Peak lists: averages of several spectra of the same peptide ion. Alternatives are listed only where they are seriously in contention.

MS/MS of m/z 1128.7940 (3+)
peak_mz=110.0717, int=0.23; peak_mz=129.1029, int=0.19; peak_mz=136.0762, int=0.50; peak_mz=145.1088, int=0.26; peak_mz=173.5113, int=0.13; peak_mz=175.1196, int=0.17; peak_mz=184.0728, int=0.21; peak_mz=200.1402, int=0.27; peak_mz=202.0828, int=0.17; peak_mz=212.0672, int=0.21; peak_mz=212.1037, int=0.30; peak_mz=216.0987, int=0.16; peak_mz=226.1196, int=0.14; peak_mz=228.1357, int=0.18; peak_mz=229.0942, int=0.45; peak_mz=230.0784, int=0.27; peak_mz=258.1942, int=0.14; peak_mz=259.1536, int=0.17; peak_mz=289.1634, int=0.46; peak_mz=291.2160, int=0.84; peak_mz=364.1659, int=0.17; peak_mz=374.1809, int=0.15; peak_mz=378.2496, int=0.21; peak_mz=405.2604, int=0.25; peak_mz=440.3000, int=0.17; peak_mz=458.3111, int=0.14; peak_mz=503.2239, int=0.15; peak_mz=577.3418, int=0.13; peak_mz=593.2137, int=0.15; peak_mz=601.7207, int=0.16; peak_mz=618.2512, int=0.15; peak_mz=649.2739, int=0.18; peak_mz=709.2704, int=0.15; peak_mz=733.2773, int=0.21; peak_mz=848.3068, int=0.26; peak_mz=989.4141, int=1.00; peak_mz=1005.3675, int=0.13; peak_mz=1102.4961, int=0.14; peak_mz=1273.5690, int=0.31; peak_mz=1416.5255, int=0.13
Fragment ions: 175.1196 = y1 +R | 289.1634 = y2 +N | 649.2739 = y5 +NMD | 989.4141 = y8 +PNE | 1102.4961 = y9 +L | 1273.5690 = y11 +GN | 259.1536 = b1 +(+144.10)-N | 374.1809 = b2 +D | 503.2239 = b3 +E | 618.2512 = b4 +D | 733.2773 = b5 +D | 848.3068 = b6 +D | 1416.5255 = b12-98 | 145.1088 = tag ion
Best hit: (+144.10)-NDEDDDGS(+79.97)NNVDVVGDNIGNLPNENMDNR 90%
Chemical formula: C126[13C]3H203N41[15N]O61PS | Theoretical neutral mass: 3383.3603 Da | Residues whose order the peaks leave open: G7-I18, G19-N20, P22-E24, N25-D27

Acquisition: The sample derives from Plasmodium falciparum. The method of fragmentation was HCD.